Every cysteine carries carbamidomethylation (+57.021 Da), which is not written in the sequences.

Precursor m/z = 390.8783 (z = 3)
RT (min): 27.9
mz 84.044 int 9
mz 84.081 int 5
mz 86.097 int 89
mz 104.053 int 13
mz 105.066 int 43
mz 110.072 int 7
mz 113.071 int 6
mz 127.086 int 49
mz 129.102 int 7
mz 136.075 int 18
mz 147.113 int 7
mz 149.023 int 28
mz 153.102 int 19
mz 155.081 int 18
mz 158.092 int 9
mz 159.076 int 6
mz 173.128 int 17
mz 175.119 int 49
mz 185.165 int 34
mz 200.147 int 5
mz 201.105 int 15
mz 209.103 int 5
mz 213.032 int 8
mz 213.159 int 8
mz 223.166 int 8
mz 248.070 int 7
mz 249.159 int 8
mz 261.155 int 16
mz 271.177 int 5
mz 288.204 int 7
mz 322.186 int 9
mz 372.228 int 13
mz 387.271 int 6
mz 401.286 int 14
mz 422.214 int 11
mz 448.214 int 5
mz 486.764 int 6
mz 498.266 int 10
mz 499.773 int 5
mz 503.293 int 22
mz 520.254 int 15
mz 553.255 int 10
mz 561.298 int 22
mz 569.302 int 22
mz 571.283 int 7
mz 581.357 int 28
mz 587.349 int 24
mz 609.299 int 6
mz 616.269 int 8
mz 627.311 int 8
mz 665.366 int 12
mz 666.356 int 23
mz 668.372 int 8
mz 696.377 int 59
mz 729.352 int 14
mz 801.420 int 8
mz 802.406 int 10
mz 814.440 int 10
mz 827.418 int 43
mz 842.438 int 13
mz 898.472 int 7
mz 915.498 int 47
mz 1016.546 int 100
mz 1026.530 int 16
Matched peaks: 175.119 = y1+ +R, 288.204 = y2+ +L, 401.286 = y3+ +L, 587.349 = y5+ +GE, 372.228 = y6++ +R, 915.498 = y8+ +GD, 1016.546 = y9+ +T, 155.081 = b2+ +GP, 158.092 = y1-NH3+, 271.177 = y2-NH3+, 898.472 = y8-NH3+, 499.773 = y9-H2O++, 127.086 = a2+, 84.044 = immonium E-H2O, 86.097 = immonium L/I
Hits:
1) GPTGDRGELLR - 99%
PTMs: none
Formula: C48H83N17O17
Error: -1.9 ppm
Matched intensity: 39%
Backbone bonds with an ion: 7 of 10
Protein: Putative collagen alpha-1(V) chain (G4V8A8)
Order not fixed by the main ion series: G1-P2, G4-D5, G7-E8

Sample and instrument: In terms of species, the sample is from Schistosoma mansoni. Experimental condition: material: esophageal fragment of adult worm; time: adult, 45 days after mouse infection. Protease for the digest: trypsin. Spectra from Q Exactive HF.